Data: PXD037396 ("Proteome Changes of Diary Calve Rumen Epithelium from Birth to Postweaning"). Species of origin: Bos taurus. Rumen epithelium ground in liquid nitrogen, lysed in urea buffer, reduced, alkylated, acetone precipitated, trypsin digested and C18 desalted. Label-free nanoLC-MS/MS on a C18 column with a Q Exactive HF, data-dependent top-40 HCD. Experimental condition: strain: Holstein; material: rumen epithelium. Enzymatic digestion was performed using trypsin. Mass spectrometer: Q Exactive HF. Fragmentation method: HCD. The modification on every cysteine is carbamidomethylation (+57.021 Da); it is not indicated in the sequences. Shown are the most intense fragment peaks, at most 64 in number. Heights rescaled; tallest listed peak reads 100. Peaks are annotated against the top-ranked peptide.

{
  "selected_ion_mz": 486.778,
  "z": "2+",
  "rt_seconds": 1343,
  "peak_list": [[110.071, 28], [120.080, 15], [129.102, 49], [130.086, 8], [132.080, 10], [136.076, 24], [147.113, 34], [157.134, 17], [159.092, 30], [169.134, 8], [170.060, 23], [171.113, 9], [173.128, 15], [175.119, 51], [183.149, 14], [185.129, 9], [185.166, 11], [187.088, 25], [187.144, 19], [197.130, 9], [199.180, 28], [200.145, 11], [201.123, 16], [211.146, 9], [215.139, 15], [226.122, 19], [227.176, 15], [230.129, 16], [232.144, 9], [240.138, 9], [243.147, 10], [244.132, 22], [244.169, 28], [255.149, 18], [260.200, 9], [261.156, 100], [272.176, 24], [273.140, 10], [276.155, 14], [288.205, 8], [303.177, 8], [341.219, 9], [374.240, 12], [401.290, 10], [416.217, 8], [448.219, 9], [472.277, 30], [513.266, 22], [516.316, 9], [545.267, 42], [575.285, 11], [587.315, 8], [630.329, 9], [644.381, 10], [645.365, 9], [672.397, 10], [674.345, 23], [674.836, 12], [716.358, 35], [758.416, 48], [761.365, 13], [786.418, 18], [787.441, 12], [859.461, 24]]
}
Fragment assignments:
175.12,y1
758.42,y6
859.46,y7
187.14,a2
215.14,b2
644.38,y5
401.29,y3
197.13,b2-H2O
516.32,y4
288.21,y2
Sequence: LTNQDLLR
Confidence: 99%
Elemental formula: C41H73N13O14
Theoretical neutral mass: 971.5400 Da
Matched intensity: 17%
Bond coverage: 7 of 7
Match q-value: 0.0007
Measured neutral mass: 971.541 Da
Stretches of unproven order: none